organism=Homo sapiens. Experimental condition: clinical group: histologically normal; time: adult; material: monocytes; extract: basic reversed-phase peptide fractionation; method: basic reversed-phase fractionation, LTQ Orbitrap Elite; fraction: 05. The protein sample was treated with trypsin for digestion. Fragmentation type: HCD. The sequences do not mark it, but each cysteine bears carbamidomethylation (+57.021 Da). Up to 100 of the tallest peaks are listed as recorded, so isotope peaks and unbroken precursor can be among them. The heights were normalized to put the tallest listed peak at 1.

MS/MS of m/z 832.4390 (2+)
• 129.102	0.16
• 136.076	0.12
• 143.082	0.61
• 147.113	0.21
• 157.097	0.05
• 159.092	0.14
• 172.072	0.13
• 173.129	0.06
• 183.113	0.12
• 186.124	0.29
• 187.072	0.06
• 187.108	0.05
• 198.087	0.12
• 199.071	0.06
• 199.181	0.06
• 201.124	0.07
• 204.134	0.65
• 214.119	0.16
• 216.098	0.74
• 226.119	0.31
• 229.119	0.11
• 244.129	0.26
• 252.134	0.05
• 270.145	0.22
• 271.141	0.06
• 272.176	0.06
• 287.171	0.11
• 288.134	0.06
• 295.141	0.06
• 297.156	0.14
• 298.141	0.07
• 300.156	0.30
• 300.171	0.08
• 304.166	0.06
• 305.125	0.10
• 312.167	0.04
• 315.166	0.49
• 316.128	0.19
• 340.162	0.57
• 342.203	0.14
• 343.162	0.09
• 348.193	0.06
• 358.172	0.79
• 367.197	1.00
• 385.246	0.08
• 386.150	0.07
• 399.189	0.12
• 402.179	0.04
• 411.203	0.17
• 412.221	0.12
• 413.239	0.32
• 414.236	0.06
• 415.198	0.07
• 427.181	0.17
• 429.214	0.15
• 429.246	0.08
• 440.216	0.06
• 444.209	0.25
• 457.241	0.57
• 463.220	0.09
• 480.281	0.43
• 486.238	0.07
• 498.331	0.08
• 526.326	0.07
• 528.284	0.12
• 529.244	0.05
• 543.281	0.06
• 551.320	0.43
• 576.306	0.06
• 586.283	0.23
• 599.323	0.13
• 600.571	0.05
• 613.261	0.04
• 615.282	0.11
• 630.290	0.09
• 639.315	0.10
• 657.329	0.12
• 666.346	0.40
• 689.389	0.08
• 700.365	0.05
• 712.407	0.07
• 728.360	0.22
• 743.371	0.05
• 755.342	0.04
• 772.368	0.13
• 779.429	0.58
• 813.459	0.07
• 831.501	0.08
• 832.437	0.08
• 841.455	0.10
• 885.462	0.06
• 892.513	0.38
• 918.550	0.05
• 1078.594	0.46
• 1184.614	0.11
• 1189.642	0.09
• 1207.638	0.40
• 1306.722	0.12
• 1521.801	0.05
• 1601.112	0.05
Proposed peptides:
  (+43.01)-VTNVEWLLDALYGK | almost certain, 99%
Elemental formula: C77H118N18O23
Calculated mass: 1662.8617 Da
Error: +1.0 ppm
Matched intensity: 77%
Species: Homo sapiens
Observed mass: 1662.863 Da
Order taken from the database: none
Peak labels:
  129.10 y1-H2O
  136.08 Y immonium
  143.08 b1
  147.11 y1
  159.09 W immonium
  186.12 y2-H2O
  187.07 internal DA
  187.11 y2-NH3
  198.09 internal TN-H2O
  201.12 internal VE-CO
  204.13 y2
  214.12 internal NV
  216.10 internal TN
  226.12 b2-H2O
  229.12 internal VE
  244.13 b2
  272.18 internal WL-CO
  288.13 internal EW-CO
  297.16 internal TNV-H2O
  300.16 internal LDA
  300.17 internal WL
  315.17 internal TNV
  316.13 internal EW
  340.16 b3-H2O
  342.20 internal LLD
  343.16 internal NVE
  348.19 internal ALY
  358.17 b3
  367.20 y3
  411.20 internal EWL-H2O
  413.24 internal LLDA
  415.20 internal VEW
  429.21 internal EWL
  429.25 a4
  440.22 b4-NH3
  444.21 internal TNVE
  457.24 b4
  463.22 internal DALY
  480.28 y4
  528.28 internal VEWL
  529.24 internal NVEW
  551.32 y5
  586.28 b5
  666.35 y6
  755.34 b6-NH3
  772.37 b6
  779.43 y7
  832.44 parent²⁺
  892.51 y8
  1078.59 y9
  1207.64 y10
  1521.80 y13